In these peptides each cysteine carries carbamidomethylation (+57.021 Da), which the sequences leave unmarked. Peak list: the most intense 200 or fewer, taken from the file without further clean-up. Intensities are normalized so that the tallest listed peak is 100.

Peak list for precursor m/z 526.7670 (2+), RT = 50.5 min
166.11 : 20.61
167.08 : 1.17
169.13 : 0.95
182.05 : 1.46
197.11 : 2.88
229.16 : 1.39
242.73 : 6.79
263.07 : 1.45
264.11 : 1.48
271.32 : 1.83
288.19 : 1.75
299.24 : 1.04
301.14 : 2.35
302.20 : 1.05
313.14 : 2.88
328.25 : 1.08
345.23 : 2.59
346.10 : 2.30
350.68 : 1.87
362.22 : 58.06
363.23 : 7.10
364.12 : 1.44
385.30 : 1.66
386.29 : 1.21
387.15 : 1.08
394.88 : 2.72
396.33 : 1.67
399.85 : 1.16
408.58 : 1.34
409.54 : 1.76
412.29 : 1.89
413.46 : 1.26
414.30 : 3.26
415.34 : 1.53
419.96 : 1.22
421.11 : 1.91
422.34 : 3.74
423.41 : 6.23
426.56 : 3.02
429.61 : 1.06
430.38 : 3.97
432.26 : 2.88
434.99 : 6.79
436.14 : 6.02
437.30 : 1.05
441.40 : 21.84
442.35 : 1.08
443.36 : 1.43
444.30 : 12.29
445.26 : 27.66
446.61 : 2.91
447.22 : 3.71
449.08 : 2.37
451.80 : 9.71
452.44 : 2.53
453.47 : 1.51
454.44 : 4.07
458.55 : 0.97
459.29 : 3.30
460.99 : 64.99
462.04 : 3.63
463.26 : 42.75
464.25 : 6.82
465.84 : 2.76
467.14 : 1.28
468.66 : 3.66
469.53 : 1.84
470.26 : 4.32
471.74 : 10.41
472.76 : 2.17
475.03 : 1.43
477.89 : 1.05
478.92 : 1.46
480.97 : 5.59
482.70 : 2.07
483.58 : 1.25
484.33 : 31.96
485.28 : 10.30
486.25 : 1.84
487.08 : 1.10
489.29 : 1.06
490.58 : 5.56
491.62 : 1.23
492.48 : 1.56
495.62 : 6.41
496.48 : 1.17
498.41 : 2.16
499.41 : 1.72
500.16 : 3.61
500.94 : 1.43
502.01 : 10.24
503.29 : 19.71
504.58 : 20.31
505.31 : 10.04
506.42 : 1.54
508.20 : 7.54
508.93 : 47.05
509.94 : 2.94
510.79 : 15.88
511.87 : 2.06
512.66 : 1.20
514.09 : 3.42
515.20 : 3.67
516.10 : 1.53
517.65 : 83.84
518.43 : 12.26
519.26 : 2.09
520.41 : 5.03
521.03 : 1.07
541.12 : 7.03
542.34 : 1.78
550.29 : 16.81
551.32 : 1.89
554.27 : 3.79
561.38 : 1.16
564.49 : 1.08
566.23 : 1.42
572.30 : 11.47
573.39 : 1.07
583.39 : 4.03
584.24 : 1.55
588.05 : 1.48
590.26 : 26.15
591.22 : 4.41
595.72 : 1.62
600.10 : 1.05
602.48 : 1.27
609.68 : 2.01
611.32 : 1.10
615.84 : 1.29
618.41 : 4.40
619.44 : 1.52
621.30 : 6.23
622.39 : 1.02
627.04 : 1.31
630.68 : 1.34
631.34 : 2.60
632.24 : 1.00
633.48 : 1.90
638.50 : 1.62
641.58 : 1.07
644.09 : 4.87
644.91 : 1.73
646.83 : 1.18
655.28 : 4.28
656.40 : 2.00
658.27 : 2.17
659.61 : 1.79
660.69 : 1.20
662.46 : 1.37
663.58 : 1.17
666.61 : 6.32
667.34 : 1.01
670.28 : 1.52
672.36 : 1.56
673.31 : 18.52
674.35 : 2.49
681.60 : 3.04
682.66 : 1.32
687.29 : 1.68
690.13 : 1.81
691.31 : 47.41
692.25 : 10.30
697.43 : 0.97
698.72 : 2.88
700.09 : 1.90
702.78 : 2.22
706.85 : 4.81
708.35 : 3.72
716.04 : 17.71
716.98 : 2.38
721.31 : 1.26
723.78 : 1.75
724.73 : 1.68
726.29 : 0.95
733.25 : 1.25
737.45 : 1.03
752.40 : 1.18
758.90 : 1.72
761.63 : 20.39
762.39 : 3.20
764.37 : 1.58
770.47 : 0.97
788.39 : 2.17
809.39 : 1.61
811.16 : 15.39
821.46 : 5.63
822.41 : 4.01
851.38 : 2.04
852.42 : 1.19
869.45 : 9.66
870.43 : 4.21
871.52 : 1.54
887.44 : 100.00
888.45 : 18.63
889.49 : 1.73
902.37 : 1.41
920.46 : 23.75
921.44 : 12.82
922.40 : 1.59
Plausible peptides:
1. VSGTSASTPVF - almost certain
Modifications: none
Chemical formula: C46H73N11O17
Share of listed intensity explained: 44%
Backbone bonds with an ion: 7 of 10
Neutral mass: 1051.519 Da
Order not shown by the fragments: V1-T4
Assignments:
- y1, 166.11
- y3, 362.22
- y3+i, 363.23
- b5-H2O, 414.30
- b5, 432.26
- y4-H2O, 445.26
- y4, 463.26
- y4+i, 464.25
- b6, 503.29
- precursor-H2O²⁺, 517.65
- y5, 550.29
- y5+i, 551.32
- b7-H2O, 572.30
- b7-H2O+i, 573.39
- b7, 590.26
- b7+i, 591.22
- y6, 621.30
- y6+i, 622.39
- b8-H2O, 673.31
- b8-H2O+i, 674.35
- b8, 691.31
- b8+i, 692.25
- y7, 708.35
- b9, 788.39
- b10-H2O, 869.45
- b10-H2O+i, 870.43
- b10, 887.44
- b10+i, 888.45

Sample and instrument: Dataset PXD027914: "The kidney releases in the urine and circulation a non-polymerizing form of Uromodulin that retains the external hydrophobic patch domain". Sample origin: Homo sapiens. Experimental condition: method: Orbitrap Fusion Lumos, chymotrypsin digest, CID. Enzymatic digestion was performed using chymotrypsin. Dissociation method: CID. Fragments were measured at unit resolution, so match them within 0.5 m/z.